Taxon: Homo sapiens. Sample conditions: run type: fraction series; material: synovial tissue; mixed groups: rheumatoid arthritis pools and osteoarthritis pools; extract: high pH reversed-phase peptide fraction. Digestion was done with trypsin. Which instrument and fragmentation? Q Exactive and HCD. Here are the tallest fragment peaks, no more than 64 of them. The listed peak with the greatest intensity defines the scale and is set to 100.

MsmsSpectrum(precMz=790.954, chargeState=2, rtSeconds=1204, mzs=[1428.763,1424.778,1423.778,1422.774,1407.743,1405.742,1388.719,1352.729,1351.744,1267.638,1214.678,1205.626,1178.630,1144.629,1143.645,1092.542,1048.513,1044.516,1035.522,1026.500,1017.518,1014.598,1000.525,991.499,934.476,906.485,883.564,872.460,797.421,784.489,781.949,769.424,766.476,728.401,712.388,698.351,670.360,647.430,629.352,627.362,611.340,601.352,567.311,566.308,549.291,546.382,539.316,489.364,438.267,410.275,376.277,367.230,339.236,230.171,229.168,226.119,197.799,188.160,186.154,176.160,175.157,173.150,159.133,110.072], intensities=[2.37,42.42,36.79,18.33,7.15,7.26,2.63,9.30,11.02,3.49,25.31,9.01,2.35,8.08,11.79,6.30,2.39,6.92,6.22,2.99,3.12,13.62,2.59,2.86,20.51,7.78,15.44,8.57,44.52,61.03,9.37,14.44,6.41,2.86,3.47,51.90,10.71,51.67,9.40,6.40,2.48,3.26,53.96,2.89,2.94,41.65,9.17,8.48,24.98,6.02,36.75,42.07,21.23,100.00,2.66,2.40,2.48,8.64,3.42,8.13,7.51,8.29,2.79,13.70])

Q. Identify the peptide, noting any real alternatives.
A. [TMT6plex]-HAEMVHTGLK[TMT6plex]
Conf.: 0.99
Alternatives: none

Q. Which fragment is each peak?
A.
tag ion	230.171
y5	784.489
b3	567.311
b4	698.351
y4	647.430
b5	797.421
b1	367.230
y3	546.382
y1	376.277
y9	1214.678
b2	438.267
a1	339.236
b6	934.476
y6	883.564
a5	769.424
immonium H	110.072
y7	1014.598
y8	1143.645
a4	670.360
p-H2O 2+	781.949
a3	539.316
b9	1205.626
y2	489.364
a6	906.485
y5-H2O	766.476
b8	1092.542
b7	1035.522
a2	410.275
b7-H2O	1017.518

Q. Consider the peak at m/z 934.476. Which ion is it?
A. mz=934.476; ion=b6; description=the first 6 residues (HAEMVH), charge 1+